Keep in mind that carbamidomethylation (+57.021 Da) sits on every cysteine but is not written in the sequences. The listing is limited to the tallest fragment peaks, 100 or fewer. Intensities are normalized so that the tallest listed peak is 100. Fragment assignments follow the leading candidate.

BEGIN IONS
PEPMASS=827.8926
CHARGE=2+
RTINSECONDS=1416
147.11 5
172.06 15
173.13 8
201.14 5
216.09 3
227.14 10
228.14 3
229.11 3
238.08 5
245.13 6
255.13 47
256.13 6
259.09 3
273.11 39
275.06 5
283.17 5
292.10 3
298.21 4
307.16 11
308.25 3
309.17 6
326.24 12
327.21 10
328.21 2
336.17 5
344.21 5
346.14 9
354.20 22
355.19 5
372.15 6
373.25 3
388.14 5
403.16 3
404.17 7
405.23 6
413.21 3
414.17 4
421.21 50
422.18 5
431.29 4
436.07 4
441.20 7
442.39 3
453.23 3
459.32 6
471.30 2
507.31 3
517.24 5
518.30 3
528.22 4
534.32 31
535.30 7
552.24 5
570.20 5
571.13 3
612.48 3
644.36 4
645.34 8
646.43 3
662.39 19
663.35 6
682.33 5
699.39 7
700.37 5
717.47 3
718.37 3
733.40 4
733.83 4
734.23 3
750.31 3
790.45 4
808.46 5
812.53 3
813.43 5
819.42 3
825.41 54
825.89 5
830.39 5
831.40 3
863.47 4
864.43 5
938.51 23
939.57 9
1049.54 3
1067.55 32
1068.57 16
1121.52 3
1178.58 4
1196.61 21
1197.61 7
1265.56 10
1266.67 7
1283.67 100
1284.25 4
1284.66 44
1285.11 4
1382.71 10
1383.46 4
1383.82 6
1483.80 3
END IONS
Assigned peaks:
m/z 147.11: y(1)+
m/z 307.16: y(2)+
m/z 421.21: y(3)+
m/z 534.32: y(4)+
m/z 662.39: y(5)+
m/z 825.41: y(6)+
m/z 938.51: y(7)+
m/z 1067.55: y(8)+
m/z 1196.61: y(9)+
m/z 1283.67: y(10)+
m/z 1382.71: y(11)+
m/z 1483.80: y(12)+
m/z 172.06: b(2)+
m/z 273.11: b(3)+
m/z 372.15: b(4)+
m/z 459.32: b(5)+
m/z 717.47: b(7)+
m/z 830.39: b(8)+
m/z 1121.52: b(10)+
m/z 403.16: y(3)-H2O+
m/z 404.17: y(3)-NH3+
m/z 517.24: y(4)-NH3+
m/z 644.36: y(5)-H2O+
m/z 645.34: y(5)-NH3+
m/z 808.46: y(6)-NH3+
m/z 1049.54: y(8)-H2O+
m/z 1178.58: y(9)-H2O+
m/z 1265.56: y(10)-H2O+
m/z 255.13: b(3)-H2O+
m/z 354.20: b(4)-H2O+
m/z 441.20: b(5)-H2O+
m/z 570.20: b(6)-H2O+
m/z 699.39: b(7)-H2O+
m/z 813.43: b(8)-NH3+
m/z 245.13: a(3)+
m/z 344.21: a(4)+
m/z 431.29: a(5)+
m/z 422.18: y(3)+ M+1
m/z 518.30: y(4)-NH3+ M+1
m/z 535.30: y(4)+ M+1
m/z 646.43: y(5)-NH3+ M+1
m/z 663.35: y(5)+ M+1
m/z 831.40: b(8)+ M+1
m/z 939.57: y(7)+ M+1
m/z 1068.57: y(8)+ M+1
m/z 1197.61: y(9)+ M+1
Interpretation: GNTVSEEIYQINCK (99%)
Molecular formula: C69H111N19O26S
Mass error: +2.3 ppm
Backbone bonds with an ion: 12 of 13
Protein match: Small ribosomal subunit protein eS6 (rps6e, A9A110)
Location: 96-109
Stretches of unproven order: G1-N2

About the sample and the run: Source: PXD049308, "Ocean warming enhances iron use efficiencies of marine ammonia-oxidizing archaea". This one is from Nitrosopumilus maritimus SCM1. Sample conditions: strain: SCM1; material: whole cells; medium: trace metal clean medium with 1 mM ammonia. The proteins had been digested by trypsin. The peptides were measured on Orbitrap Fusion. MS2 resolution: low (0.5 m/z tolerance).